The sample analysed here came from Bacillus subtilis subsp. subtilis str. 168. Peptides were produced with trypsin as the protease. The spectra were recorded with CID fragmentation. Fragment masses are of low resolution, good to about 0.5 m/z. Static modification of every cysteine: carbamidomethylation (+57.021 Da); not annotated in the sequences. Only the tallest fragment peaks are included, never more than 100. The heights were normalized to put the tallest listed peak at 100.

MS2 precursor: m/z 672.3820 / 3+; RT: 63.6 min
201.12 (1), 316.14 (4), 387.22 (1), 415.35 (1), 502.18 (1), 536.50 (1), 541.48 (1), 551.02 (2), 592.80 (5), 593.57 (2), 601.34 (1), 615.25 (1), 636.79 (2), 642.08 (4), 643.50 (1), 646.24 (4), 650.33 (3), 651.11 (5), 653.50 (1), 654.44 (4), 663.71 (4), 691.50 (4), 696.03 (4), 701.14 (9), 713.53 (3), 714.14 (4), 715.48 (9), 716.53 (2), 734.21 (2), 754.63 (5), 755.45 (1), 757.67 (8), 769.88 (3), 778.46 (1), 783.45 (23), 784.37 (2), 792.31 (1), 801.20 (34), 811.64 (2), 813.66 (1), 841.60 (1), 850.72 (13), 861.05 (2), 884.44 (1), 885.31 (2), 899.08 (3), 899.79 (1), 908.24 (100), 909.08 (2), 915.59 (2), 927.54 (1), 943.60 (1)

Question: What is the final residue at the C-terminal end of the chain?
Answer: Lysine (K)

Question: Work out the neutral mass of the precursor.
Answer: 2014.124 Da, calculated as (m/z − 1.00728) × 3.

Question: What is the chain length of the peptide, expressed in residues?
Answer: Its length is 18 residues.

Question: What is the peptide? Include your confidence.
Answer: SIDVSLTDLRTVIQEVVK
Confidence: 99%

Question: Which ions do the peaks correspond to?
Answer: y6+ (715.48), y8+ (915.59), y11++ (650.33), y12++ (701.14), y13++ (757.67), y14++ (801.20), y15++ (850.72), y16++ (908.24), b3+ (316.14), y16-H2O++ (899.08)

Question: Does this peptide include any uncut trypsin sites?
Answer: 1, on the C-terminal side of R10.

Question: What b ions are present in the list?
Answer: b3.